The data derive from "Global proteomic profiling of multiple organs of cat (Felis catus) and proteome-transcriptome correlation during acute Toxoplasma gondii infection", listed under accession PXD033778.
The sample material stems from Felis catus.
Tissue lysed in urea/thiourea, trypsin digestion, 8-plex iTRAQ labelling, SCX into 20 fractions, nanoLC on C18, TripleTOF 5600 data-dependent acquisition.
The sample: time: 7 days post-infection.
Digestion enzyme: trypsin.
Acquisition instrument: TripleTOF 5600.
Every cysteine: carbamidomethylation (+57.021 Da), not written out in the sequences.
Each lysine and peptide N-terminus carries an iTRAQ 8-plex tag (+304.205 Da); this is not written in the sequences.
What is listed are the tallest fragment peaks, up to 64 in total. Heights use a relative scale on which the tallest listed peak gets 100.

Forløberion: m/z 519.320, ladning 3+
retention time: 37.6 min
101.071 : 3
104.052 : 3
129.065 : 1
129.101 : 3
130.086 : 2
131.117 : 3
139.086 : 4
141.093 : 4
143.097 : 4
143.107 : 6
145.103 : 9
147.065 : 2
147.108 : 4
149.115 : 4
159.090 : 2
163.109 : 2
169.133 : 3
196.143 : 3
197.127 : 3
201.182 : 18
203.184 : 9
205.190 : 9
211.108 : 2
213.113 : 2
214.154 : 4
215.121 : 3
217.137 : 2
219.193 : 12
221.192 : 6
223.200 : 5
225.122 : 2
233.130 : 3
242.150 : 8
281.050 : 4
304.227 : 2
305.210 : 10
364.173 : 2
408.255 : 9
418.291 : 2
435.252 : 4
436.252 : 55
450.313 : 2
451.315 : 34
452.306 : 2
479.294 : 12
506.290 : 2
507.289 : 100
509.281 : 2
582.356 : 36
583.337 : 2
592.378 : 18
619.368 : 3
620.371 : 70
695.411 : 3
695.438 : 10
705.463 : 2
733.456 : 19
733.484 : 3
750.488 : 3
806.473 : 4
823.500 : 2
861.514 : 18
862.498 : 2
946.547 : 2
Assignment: MAILQIMK (very high)
Modifications: only the fixed ones
Elemental formula: C56[13C]14H126N16[15N]2O16S2
Share of listed intensity explained: 71%
Backbone bonds with an ion: 7 of 7
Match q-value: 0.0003
Protein: Tripartite motif containing 28 (TRIM28, A0ABI8AP92)
Protein positions: 295-302
Precursor neutral mass: 1554.938 Da
Fragment matches:
451.315,y1
582.356,y2
695.438,y3
823.500,y4
436.252,b1
507.289,b2
620.371,b3
733.456,b4
861.514,b5
806.473,y4-NH3
408.255,a1
479.294,a2
592.378,a3
705.463,a4
214.154,internal LQ-CO
242.150,internal LQ
101.071,imm. Q
104.052,imm. M
305.210,tag ion